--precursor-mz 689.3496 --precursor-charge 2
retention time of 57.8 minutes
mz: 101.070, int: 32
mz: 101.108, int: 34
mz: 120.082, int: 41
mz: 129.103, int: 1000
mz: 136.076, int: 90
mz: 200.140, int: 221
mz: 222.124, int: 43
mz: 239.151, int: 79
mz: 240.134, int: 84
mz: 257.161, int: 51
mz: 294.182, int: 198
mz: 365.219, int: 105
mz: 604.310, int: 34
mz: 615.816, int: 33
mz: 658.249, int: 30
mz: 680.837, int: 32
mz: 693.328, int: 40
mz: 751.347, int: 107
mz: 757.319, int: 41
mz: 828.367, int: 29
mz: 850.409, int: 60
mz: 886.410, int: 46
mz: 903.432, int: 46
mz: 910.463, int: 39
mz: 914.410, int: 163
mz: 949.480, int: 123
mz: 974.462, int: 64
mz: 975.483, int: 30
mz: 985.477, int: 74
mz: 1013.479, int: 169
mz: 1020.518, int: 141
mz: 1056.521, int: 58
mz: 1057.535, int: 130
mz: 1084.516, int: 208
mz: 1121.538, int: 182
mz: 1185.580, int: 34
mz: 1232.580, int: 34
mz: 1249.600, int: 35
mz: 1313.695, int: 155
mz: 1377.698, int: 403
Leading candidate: KQFAEM(ox)YVAKF (99%)
Modified residues: oxidation on M6; Calculated monoisotopic mass: 1376.6799 Da; Mass error: +3.5 ppm; Matched intensity: 62%; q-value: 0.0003; Source protein: Elongation factor 2 (EEF2, P13639); Protein positions: 226-236
Peak labels:
101.070,imm(Q)
101.108,a1
120.082,imm(F)
136.076,imm(Y)
239.151,b2-H2O
240.134,b2-NH3
257.161,b2
294.182,y2
365.219,y3
604.310,b5
680.837,precursor-NH3^2
751.347,b6
850.409,b7-CH4SO
886.410,y7-NH3
903.432,y7
914.410,b7
949.480,b8-CH4SO
974.462,y8
985.477,a8
1013.479,b8
1020.518,b9-CH4SO
1056.521,a9
1057.535,y9-CH4SO
1084.516,b9
1121.538,y9
1249.600,y10
1377.698,precursor

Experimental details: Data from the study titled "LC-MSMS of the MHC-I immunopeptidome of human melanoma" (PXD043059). Taxonomy: Homo sapiens. Experimental condition: extract: MHC class I immunoprecipitated peptides. The peptides under study were measured in the absence of a protease digestion step. Tandem mass spectra were obtained on orbitrap.